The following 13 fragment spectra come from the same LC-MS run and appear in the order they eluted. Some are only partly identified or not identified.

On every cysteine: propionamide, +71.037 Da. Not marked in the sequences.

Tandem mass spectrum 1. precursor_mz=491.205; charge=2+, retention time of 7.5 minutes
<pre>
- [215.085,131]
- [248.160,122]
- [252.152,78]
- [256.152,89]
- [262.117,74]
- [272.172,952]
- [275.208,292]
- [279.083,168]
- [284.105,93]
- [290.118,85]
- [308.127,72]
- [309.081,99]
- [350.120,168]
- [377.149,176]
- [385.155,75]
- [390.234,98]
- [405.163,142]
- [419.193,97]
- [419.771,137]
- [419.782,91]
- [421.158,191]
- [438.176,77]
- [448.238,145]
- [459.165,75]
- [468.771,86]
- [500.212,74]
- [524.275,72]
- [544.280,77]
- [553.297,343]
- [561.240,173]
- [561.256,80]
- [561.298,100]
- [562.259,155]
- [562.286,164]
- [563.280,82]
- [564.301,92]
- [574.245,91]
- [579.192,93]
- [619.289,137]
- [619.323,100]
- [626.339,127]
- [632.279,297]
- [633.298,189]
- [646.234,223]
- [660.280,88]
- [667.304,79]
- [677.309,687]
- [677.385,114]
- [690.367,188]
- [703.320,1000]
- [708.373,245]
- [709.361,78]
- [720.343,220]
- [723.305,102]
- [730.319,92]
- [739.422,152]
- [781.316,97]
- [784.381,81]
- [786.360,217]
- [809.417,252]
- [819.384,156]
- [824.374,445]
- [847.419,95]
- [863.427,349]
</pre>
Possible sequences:
* M[Oxidation]MAACDPR (tentative, 60%)
* MM[Oxidation]AACDPR (speculative, 35%)
Fragment matches, taking the likeliest candidate:
ion	m/z
b2-CH4SO	215.085
y2	272.172
b2	279.083
y5-NH3++	308.127
b3	350.120
b4	421.158
y4	561.240
y5	632.279
b6-CH4SO	646.234
y6	703.320

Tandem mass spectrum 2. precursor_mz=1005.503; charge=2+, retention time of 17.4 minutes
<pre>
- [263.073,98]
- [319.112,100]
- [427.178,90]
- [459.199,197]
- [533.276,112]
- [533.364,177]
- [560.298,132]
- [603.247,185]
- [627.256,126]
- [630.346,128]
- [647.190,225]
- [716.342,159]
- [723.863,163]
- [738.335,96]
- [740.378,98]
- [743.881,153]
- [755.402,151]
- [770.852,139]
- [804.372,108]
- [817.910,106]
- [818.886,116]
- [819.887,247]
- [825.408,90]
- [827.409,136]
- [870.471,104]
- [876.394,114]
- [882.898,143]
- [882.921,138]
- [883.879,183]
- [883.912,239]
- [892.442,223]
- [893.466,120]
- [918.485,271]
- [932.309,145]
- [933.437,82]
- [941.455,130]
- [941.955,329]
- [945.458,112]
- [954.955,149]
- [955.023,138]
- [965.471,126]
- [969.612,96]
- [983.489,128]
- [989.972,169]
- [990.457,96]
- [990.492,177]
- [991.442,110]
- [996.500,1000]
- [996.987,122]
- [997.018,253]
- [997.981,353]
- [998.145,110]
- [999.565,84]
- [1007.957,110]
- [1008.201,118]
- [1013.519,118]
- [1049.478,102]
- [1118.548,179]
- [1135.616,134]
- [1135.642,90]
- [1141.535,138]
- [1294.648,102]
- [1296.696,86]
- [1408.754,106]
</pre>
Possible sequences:
* CGSLGNIHHKPGGGQVEVK with a sodium ion in place of a proton (+21.982 Da); the site is not settled (tentative, 40%)
Fragment matches:
ion	m/z
b3	319.112
b6	603.247
b7	716.342
b17++	882.921
y9	892.442
y18++	918.485
b9	990.457
precursor-H2O++	996.500
precursor-NH3++	996.987
b10	1118.548
y12	1294.648

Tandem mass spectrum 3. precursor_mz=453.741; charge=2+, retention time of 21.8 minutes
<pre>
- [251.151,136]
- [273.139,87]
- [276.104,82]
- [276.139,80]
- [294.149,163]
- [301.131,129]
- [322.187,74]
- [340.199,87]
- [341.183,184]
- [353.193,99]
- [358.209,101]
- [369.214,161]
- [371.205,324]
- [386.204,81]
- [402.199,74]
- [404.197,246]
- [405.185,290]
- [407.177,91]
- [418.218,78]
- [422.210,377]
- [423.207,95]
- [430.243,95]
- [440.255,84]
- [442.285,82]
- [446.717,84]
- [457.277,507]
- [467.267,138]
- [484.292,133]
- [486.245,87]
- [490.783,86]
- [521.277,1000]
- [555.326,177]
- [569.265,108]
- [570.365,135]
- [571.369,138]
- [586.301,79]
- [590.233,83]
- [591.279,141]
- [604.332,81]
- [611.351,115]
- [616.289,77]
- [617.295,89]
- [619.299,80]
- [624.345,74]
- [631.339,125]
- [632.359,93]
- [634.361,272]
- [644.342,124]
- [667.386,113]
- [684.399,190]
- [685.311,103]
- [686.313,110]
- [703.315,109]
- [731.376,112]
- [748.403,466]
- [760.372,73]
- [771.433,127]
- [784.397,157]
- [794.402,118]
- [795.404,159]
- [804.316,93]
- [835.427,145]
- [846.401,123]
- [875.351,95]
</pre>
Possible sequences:
* ASNIVQM[Oxidation]K (firm, 99%)
Fragment matches:
ion	m/z
y2-H2O	276.139
y2	294.149
a4	358.209
b4	386.204
y3-H2O	404.197
y3-NH3	405.185
y7++	418.218
y3	422.210
y4-CH4SO	457.277
b5-H2O	467.267
y4	521.277
y5-CH4SO	570.365
y5	634.361
y6-NH3	731.376
y6	748.403
b7	760.372
y7-CH4SO	771.433

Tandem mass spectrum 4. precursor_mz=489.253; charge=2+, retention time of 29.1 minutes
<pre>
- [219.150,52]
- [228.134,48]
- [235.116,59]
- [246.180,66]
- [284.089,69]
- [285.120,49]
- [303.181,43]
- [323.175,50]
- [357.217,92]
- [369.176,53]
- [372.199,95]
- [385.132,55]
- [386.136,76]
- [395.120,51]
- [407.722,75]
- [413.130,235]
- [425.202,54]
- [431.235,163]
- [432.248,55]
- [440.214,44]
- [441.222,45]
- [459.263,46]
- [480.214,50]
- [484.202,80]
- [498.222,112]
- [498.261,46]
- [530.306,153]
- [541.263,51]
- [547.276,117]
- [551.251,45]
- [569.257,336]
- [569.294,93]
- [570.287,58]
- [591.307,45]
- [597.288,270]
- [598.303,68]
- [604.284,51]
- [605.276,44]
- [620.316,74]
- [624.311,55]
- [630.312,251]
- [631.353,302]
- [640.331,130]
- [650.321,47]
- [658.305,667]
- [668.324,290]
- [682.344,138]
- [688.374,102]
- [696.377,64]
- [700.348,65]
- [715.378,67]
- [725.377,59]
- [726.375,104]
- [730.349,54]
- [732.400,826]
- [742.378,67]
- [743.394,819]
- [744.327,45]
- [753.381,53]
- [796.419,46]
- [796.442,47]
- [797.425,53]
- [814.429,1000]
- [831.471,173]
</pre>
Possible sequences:
* YALT[Dehydrated]GDEVK (fair, 80%)
* YALTGDE[Dehydrated]VK (speculative, 5%)
Fragment matches, taking the likeliest candidate:
ion	m/z
y2	246.180
y3-H2O	357.217
internal LT[Dehydrated]GD	369.176
y7++	372.199
y8++	407.722
b4	431.235
y5	547.276
y6	630.312
y7-H2O	725.377
y7-NH3	726.375
y7	743.394
y8-H2O	796.419
y8	814.429

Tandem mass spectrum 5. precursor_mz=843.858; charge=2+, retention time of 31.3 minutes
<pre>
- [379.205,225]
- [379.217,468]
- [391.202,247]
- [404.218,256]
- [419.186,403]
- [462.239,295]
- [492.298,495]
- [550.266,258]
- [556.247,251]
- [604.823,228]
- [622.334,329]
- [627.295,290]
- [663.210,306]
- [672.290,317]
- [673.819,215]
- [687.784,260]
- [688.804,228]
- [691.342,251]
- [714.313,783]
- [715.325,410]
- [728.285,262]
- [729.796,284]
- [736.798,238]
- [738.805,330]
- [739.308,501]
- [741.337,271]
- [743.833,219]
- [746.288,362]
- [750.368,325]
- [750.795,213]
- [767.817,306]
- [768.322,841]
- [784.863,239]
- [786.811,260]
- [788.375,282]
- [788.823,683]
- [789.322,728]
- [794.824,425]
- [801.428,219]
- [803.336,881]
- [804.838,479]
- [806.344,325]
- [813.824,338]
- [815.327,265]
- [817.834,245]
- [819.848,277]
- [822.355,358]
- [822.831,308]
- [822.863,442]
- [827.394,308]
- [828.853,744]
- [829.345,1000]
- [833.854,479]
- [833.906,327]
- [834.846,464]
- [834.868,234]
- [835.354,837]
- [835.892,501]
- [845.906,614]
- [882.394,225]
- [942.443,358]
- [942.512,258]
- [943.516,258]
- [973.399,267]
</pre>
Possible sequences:
* HQLLEADISAHEDR and an iron(III) ion in place of three protons (+52.911 Da), position not fixed by the fragments (good, 90%)
Fragment matches:
ion	m/z
b3	379.205
y3	419.186
b4	492.298
y4	556.247
y5	627.295
y6	714.313
y7	827.394
precursor-H2O++	834.846
precursor-NH3++	835.354
y8	942.443
b8	973.399

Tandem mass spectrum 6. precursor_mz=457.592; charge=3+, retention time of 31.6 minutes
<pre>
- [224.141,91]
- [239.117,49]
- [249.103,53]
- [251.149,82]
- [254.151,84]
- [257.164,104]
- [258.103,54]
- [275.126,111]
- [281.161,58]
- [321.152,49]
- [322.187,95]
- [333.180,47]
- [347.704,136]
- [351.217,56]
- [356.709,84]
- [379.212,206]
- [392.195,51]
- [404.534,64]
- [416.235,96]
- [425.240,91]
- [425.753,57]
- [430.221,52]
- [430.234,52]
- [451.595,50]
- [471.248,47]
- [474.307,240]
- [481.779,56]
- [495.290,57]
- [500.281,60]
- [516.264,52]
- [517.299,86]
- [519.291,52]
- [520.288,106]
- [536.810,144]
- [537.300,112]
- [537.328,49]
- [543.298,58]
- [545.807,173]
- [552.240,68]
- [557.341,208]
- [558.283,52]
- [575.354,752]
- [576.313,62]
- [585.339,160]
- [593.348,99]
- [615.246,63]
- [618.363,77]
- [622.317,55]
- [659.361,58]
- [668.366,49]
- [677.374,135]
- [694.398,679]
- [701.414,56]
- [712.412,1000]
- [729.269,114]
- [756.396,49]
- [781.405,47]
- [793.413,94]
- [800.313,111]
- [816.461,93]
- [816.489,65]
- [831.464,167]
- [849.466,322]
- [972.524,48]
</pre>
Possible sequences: no reliable match

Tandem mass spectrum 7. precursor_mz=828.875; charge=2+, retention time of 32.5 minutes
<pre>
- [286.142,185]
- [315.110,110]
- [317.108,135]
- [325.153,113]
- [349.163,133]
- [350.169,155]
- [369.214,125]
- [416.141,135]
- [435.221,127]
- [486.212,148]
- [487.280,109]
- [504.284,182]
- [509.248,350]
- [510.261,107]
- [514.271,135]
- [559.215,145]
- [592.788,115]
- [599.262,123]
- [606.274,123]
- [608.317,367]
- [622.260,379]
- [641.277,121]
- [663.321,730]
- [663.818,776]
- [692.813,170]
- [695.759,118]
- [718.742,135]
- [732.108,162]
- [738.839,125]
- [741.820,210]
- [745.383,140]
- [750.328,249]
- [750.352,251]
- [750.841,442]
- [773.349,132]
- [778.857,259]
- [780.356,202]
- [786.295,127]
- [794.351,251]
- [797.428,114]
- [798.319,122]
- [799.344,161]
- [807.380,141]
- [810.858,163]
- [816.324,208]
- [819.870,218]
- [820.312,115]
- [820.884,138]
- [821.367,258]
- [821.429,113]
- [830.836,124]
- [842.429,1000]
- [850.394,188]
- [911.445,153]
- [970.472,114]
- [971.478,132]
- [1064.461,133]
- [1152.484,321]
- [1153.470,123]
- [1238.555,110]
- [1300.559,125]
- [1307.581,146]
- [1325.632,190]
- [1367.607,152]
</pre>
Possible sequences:
* VKEFCENLSADCR selected as M+1 (speculative, 25%)
* VKEFCEN[Deamidated]LSADCR (speculative, 10%)
Fragment matches, taking the likeliest candidate:
ion	m/z
y2	349.163
b4	504.284
b8-NH3++	509.248
y5	622.260
y10-H2O++	641.277
y12++	778.857
b6	807.380
precursor-NH3++	819.870
y9	1152.484
b11	1307.581

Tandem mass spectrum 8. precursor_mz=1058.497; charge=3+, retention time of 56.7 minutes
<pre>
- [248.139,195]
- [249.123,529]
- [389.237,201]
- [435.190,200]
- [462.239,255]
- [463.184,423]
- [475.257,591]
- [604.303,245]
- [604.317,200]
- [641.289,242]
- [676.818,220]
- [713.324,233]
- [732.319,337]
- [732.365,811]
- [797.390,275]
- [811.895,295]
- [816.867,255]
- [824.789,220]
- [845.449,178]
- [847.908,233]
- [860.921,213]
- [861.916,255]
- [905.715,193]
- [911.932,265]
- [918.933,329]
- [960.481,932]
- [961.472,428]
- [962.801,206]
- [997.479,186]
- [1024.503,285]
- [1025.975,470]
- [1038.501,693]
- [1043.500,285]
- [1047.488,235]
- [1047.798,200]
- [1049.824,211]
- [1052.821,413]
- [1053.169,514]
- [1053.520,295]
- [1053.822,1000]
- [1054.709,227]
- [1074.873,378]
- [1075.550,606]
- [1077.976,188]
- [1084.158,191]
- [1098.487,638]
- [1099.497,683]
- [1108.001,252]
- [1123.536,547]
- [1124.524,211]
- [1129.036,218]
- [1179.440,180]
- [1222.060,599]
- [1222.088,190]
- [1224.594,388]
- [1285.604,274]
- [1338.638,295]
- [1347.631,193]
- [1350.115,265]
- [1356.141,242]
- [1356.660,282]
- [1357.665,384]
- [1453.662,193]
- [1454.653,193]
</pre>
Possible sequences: not identified

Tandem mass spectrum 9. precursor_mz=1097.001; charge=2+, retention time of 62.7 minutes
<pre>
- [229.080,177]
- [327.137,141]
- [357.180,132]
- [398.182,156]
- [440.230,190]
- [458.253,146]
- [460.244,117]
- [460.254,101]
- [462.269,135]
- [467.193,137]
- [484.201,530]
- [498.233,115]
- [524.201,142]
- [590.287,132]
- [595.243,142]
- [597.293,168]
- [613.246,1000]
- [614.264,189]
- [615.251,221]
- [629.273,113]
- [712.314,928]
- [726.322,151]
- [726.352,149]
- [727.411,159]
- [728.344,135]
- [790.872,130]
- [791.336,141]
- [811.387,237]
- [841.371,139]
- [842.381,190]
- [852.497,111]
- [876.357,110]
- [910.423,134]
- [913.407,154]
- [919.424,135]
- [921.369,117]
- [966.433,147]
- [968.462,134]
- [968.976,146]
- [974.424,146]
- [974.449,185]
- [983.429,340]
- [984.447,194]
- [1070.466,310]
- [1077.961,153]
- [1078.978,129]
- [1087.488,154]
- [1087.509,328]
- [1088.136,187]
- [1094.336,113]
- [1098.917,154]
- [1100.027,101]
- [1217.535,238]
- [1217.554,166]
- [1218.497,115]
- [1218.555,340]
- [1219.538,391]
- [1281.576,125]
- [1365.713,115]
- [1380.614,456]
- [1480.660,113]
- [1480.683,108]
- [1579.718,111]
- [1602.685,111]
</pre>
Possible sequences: no reliable match

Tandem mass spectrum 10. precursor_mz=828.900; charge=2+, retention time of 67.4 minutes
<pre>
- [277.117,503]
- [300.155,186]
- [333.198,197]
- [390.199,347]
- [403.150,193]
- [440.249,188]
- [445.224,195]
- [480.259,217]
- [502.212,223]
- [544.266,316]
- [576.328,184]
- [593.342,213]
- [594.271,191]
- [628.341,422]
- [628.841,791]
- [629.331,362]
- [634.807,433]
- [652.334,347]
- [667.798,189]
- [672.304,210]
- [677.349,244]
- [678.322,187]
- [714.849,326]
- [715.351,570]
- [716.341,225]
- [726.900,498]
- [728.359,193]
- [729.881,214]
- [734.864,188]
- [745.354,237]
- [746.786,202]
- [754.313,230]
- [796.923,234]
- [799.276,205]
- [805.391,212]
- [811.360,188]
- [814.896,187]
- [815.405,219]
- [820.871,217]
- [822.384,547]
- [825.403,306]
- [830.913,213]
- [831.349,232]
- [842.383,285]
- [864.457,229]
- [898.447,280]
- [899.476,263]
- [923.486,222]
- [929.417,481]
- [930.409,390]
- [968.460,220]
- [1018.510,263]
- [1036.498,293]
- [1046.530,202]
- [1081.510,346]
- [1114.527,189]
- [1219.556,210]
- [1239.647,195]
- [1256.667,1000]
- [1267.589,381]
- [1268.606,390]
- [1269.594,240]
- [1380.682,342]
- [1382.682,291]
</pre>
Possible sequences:
* ITAEEAISHEWISGN (fair, 65%)
Fragment matches:
ion	m/z
y3	277.117
y4	390.199
b5	544.266
b8	815.405
y7	842.383
y8	929.417
b10	1081.510
b11	1267.589
b12	1380.682

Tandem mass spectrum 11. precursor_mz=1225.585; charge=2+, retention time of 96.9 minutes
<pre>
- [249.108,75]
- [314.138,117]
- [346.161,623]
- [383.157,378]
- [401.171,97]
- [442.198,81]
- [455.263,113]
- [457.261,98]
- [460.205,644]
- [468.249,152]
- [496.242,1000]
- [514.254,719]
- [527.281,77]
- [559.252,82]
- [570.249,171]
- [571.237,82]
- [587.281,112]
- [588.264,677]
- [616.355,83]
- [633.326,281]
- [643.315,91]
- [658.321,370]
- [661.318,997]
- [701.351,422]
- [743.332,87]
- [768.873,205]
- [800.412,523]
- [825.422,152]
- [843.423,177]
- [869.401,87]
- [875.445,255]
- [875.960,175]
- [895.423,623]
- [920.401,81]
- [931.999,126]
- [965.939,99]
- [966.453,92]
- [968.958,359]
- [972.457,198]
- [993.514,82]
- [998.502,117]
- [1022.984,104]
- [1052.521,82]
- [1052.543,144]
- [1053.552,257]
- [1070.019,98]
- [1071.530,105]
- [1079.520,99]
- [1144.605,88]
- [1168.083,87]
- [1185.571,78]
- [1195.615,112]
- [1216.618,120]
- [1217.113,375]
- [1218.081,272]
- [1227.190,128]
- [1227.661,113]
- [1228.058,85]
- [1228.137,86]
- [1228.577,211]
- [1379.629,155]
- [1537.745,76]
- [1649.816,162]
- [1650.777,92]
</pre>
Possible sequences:
* DVS[Formyl]ALFPDVVNCMQTDNLELK (speculative, 20%)
* [Formyl]-DVSALFPDVVNCMQTDNLELK (speculative, 15%)
Fragment matches, taking the likeliest candidate:
ion	m/z
b4-H2O	383.157
b4	401.171
b5-H2O	496.242
b5	514.254
y5	616.355
a6	633.326
b6-H2O	643.315
b6	661.318
y15++	895.423
y16++	968.958
b9	972.457
y18-NH3++	1052.521
b10	1071.530
y20++	1168.083
b11	1185.571
y11	1379.629

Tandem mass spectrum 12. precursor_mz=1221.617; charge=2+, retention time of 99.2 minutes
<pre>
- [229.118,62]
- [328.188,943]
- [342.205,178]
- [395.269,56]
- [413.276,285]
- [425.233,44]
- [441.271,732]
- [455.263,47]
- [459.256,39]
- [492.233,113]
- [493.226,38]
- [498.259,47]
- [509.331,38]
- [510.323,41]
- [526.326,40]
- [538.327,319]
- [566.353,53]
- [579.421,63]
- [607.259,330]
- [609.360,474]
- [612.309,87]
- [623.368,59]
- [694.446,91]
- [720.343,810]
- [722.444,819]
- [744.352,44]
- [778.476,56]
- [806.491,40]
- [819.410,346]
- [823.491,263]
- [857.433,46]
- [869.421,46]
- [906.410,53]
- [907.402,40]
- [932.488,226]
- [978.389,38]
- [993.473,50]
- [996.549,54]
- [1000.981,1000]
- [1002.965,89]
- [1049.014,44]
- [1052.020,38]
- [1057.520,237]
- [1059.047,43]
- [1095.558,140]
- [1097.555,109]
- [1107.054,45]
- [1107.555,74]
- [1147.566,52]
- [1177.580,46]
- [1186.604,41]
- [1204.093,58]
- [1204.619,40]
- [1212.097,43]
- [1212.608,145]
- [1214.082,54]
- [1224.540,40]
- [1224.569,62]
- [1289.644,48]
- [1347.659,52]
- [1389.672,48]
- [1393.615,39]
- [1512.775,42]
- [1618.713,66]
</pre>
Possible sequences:
* VEVLPALTDNYMYLVIDDETK selected as M+1 (good, 90%)
Fragment matches:
ion	m/z
b2	229.118
b3	328.188
internal EVL	342.205
internal LPAL	395.269
a4	413.276
b4	441.271
y4	492.233
internal PALTD	498.259
b5	538.327
y5	607.259
b6	609.360
a7	694.446
y6	720.343
b7	722.444
y7	819.410
b8	823.491
y8	932.488
y17++	1000.981
y18-NH3++	1049.014
y18++	1057.520
y9	1095.558
y19++	1107.054
y19++ 13C	1107.555
precursor-H2O++	1212.097
precursor-NH3++	1212.608
y11	1389.672
y13	1618.713

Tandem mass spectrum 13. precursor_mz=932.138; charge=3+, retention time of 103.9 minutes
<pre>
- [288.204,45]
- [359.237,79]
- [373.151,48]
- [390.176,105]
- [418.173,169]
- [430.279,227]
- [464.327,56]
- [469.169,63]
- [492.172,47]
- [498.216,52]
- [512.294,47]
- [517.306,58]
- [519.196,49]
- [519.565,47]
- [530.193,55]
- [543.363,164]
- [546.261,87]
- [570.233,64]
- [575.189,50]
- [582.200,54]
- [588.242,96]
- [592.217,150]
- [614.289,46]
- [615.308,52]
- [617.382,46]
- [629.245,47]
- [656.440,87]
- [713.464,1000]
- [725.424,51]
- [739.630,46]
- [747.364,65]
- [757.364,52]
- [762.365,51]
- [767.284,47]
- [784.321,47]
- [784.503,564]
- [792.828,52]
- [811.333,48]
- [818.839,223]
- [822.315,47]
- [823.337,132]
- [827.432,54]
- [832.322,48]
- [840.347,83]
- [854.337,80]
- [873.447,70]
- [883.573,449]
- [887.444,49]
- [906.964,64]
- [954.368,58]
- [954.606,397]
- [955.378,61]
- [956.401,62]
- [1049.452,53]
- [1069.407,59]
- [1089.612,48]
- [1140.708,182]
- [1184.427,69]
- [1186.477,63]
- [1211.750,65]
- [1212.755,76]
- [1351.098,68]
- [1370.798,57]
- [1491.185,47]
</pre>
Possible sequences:
* NKYCMFND[Dehydrated]DIQGTASVAVAGILAALR (speculative, 35%)
* NKYCMFNDDIQGT[Dehydrated]ASVAVAGILAALR (speculative, 20%)
* NKYCMFNDD[Dehydrated]IQGTASVAVAGILAALR (speculative, 15%)
Fragment matches, taking the likeliest candidate:
ion	m/z
y2	288.204
y3	359.237
y4	430.279
y5	543.363
y6	656.440
y7	713.464
y8	784.503
b14-H2O++	818.839
b6-H2O	840.347
y9	883.573
y10	954.606
b7-NH3	955.378
b8	1069.407
y12	1140.708
b9	1184.427
y13	1211.750
y13 13C	1212.755

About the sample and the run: The sample was obtained from Homo sapiens. Digestion protease: trypsin. The spectra were recorded on timsTOF Pro.